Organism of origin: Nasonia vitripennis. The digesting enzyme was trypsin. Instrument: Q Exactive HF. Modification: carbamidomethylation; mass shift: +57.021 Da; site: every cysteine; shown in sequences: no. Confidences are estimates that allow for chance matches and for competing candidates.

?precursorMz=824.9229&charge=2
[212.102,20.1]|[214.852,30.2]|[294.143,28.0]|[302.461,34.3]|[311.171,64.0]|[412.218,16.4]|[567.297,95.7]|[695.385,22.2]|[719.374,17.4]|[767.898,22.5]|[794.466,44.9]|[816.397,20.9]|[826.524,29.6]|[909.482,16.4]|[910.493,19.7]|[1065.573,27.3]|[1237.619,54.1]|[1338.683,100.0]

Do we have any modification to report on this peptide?
The answer is no.

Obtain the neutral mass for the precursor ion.
The neutral mass is 1647.831 Da, from (m/z − 1.00728) × 2.

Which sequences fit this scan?
NPVTGDGVDVKPHASR
Est. probability: 99%
Alternative assignments: nothing close

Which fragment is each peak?
567.297 = y5; 695.385 = y6 +K; 794.466 = y7 +V; 909.482 = y8 +D; 1065.573 = y10 +GV; 1237.619 = y12 +GD; 1338.683 = y13 +T; 719.374 = y14++ +V; 767.898 = y15++ +P; 212.102 = b2 +NP; 311.171 = b3 +V; 412.218 = b4 +T; 294.143 = b3-NH3; 816.397 = p-NH3++

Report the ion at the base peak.
You are looking at y13 at m/z 1338.683, which corresponds to the last 13 residues (TGDGVDVKPHASR), charge 1+.

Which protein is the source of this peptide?
Microtubule-associated protein Jupiter (A0A7M7J149), residues 187 to 202; number of other genes with the same peptide: 8.